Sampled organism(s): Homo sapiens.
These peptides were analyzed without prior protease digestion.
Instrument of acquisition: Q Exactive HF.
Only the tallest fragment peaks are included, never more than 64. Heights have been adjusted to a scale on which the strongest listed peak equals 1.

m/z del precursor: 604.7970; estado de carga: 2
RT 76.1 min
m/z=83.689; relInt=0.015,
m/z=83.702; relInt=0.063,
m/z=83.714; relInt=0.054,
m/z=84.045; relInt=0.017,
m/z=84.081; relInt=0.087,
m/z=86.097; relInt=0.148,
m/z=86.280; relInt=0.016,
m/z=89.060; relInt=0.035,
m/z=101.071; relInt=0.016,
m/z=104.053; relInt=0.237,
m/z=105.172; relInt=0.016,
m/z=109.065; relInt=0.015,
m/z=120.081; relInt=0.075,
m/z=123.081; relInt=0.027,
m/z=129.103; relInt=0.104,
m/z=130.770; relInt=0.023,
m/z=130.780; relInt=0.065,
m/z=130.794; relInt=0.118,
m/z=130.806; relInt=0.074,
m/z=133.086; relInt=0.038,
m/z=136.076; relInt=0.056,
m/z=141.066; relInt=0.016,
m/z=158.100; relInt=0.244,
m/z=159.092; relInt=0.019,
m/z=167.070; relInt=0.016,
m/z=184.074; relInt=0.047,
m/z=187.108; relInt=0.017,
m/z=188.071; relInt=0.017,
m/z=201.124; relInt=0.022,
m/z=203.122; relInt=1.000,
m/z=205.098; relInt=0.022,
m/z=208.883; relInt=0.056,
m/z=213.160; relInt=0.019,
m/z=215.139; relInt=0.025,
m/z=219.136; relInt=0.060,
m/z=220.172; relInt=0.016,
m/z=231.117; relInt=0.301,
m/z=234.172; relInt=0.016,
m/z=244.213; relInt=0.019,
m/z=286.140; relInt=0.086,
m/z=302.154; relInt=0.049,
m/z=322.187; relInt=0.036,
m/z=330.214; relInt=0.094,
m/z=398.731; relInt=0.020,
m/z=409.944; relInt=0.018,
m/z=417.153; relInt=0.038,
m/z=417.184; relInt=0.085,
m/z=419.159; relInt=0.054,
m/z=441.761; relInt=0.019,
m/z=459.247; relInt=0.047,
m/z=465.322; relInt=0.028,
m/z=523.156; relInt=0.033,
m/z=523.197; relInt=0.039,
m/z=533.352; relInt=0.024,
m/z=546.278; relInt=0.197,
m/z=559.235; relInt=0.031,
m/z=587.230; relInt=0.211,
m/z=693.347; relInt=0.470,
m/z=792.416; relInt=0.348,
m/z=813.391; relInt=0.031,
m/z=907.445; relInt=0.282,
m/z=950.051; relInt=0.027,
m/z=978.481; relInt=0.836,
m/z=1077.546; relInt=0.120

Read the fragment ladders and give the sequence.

Converting the precursor at m/z 604.7970 (2+) to neutral mass gives 1207.579 Da.

y series | from C-terminus | start H2O + H+ (19.018):
y2 322.187: +303.169 = a gap that may be F + R (this step gives no order)
y3 459.247: +137.060 = H
y4 546.278: +87.031 = S
y5 693.347: +147.069 = F
y6 792.416: +99.069 = V
y7 907.445: +115.029 = D
y8 978.481: +71.036 = A
y9 1077.546: +99.065 = V
Step from the last y ion to MH+: 131.04 = M

b ions, from the N-terminus, starting at a proton (1.007):
b2 231.117: +230.110 = a gap that may be E + T, or M + V (this step gives no order)
b3 302.154: +71.037 = A
b4 417.184: +115.030 = D

Sequence with mass gaps: MVADVFSH[gap 303.169].

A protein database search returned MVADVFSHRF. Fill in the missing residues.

303.169 Da is RF, whose residues add up to 303.170.
Whole peptide: calculated 1207.581 Da, measured 1207.579.

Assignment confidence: very strong
Assigned peaks:
104.053 immonium M
120.081 immonium F
203.122 a2+
231.117 b2+
286.140 internal VAD
302.154 b3+
322.187 y2+
417.184 b4+
459.247 y3+
546.278 y4+
693.347 y5+
792.416 y6+
907.445 y7+
978.481 y8+
1077.546 y9+